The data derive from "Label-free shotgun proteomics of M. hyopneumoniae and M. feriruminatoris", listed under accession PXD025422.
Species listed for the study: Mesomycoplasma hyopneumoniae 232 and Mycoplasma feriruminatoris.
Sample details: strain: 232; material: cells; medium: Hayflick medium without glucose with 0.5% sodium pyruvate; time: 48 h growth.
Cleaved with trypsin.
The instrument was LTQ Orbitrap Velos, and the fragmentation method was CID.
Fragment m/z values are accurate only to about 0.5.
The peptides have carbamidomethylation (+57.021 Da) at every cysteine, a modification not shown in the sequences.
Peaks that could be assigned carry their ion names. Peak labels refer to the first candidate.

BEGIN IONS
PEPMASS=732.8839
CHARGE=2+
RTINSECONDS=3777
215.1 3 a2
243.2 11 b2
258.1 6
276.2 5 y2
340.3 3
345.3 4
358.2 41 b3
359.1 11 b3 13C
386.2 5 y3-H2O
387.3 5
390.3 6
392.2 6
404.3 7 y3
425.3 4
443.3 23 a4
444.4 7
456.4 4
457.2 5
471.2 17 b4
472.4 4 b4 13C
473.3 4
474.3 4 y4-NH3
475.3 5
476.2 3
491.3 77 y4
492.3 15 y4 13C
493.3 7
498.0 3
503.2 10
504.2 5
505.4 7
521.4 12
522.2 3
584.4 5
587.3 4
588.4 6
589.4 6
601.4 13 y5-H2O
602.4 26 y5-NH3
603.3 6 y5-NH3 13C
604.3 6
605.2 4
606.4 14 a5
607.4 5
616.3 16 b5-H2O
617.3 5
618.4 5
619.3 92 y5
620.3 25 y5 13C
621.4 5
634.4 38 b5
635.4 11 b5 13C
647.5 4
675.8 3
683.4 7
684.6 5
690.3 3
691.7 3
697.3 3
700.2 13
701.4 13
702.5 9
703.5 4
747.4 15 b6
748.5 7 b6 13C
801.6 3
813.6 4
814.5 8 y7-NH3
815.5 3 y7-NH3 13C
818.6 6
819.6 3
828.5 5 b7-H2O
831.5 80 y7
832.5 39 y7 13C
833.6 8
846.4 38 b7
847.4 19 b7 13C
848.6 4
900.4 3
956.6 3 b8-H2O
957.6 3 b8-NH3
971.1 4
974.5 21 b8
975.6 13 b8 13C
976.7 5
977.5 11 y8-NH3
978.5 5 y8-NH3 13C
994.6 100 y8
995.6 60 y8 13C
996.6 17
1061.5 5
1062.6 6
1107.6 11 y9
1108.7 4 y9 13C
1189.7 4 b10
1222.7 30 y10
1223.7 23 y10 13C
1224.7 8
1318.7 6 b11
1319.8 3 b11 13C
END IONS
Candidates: {"IEDIYLVQSQEK": "99%"}
Molecular formula: C65H105N15O23 | Calculated mass: 1463.7508 Da | Bonds covered: 10 of 11 | Protein's organism: Mesomycoplasma hyopneumoniae | Order taken from the database: I1-E2